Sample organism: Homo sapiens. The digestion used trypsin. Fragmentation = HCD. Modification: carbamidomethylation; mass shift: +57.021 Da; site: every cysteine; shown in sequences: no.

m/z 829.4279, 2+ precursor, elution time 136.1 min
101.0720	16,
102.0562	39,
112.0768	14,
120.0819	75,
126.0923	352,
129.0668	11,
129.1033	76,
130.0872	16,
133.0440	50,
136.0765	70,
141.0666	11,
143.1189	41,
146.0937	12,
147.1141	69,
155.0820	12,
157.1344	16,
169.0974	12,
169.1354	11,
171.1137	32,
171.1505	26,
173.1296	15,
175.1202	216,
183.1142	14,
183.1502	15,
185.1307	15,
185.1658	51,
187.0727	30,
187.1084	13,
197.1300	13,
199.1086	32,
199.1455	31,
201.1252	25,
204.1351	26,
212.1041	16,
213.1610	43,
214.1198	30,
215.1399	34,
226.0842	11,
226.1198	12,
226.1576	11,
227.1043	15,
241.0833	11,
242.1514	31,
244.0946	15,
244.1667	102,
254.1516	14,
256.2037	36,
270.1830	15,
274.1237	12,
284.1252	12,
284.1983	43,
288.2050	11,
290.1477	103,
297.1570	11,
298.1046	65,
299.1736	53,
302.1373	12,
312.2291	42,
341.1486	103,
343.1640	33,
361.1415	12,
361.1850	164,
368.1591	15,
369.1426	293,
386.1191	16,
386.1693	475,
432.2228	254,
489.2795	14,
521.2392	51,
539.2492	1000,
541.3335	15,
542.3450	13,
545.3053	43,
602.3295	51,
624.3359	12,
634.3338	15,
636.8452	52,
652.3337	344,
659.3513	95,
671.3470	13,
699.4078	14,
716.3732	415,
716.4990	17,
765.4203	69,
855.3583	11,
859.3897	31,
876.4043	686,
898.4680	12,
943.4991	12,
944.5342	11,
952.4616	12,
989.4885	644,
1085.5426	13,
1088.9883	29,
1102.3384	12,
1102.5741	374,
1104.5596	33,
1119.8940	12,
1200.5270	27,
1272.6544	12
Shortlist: {"QEGAK[Acetyl]LLCGGGIAADR": "secure"}
Calculated monoisotopic mass: 1656.8254 Da; Mass error: +9.6 ppm; Matched intensity: 79%; Bonds covered: 12 of 15; From protein: Aldehyde dehydrogenase, mitochondrial (ALDH2, P05091); Residues: 379-394; Protein's organism: Homo sapiens; Measured neutral mass: 1656.841 Da
Peak identities: a1 = 101.0720; E immonium = 102.0562; K(ac)-17 immonium = 126.0923; internal-GA = 129.0668; C(cam) immonium = 133.0440; K(ac) immonium = 143.1189; internal-IA-28 = 157.1344; internal-GI = 171.1137; y1 = 175.1202; internal-IA = 185.1307; internal-EG = 187.0727; b2-17 = 241.0833; internal-AK[Acetyl] = 242.1514; internal-K[Acetyl]L-28 = 256.2037; internal-LC = 274.1237; internal-K[Acetyl]L = 284.1983; y2 = 290.1477; b3-17 = 298.1046; internal-GAK[Acetyl] = 299.1736; y3 = 361.1850; b4-18 = 368.1591; b4-17 = 369.1426; b4 = 386.1693; y4 = 432.2228; b5-17 = 539.2492; y5 = 545.3053; y6 = 602.3295; y12^2+ = 636.8452; b6-17 = 652.3337; y7 = 659.3513; y8 = 716.3732; b7-17 = 765.4203; y9 = 876.4043; y10 = 989.4885; y11-17 = 1085.5426; y11 = 1102.5741